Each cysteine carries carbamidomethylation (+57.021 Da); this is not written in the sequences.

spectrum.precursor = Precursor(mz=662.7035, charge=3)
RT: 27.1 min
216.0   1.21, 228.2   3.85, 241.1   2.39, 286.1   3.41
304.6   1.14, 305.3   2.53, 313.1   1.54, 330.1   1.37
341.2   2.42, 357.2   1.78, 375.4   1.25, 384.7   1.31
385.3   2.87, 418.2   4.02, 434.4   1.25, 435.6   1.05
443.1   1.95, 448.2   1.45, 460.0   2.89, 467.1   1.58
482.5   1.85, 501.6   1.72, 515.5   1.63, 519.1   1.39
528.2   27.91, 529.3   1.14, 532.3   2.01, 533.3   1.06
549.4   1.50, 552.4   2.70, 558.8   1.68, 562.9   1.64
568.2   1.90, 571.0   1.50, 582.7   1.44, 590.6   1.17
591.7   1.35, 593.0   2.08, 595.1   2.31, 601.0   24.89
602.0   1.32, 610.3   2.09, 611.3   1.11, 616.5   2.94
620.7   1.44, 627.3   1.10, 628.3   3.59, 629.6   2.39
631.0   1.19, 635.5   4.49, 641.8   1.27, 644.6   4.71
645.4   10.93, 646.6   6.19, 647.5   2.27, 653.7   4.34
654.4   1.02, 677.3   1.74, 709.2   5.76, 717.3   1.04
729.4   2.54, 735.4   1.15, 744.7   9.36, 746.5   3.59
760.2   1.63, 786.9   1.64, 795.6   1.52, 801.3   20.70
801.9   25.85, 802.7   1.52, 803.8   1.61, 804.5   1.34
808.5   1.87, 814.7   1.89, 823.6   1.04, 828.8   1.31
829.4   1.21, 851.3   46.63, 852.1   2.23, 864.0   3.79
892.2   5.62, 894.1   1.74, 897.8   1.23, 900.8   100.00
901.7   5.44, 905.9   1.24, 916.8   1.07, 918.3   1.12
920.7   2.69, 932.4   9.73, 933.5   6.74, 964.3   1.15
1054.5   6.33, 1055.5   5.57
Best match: SVVVNAM[+15.9949]SKPEVIDAAVLK
Probability: 99%
Modified residues: oxidation on M7
Precursor mass error: +1.0 ppm
Share of listed intensity explained: 59%
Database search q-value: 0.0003
Protein match: Ig domain-containing protein (FXB42_07885, A0A5D0WN88)
Taxon: Acetobacterium wieringae
Measured neutral mass: 1985.089 Da
Peaks accounted for: {"y_7": 729.4, "y_10": 1054.5, "y_10^2": 528.2, "y_12^2": 635.5, "y_14^2": 744.7, "y_15^2": 801.3, "y_16^2": 851.3, "y_17^2": 900.8, "y_17^3": 601.0, "b_3": 286.1, "b_4": 385.3, "b_9": 932.4, "b_17^2": 864.0, "b_18^2": 920.7, "y_3-H2O": 341.2, "b_9 isotope": 933.5}

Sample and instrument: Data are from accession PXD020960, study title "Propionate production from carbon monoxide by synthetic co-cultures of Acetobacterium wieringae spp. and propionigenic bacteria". Organisms in this study: Acetobacterium wieringae and Anaerotignum neopropionicum DSM 3847. Cell pellets lysed in SDS buffer with sonication; 60 µg protein run shortly on SDS-PAGE, lane cut into four slices, reduced, alkylated, in-gel trypsin digested, C18 cleanup; nanoLC C18 reversed phase, LTQ-Orbitrap XL positive mode, data-dependent CID MS/MS, label-free quantitation. The sample: strain: Acetobacterium wieringae strain JM + Anaerotignum neopropionicum DSM 3847; material: cell pellet; treatment: carbon monoxide with 20 mM acetate; medium: basal medium with 1 mM formate, 0.1 g/L yeast extract, 20 mM acetate, CO/N2/CO2 (50:30:20) headspace; time: day 4; extract: SDS lysate, in-gel trypsin digest; fraction: gel slice 1. Protease used: trypsin. Fragmentation used: CID. Fragment m/z values are accurate only to about 0.5.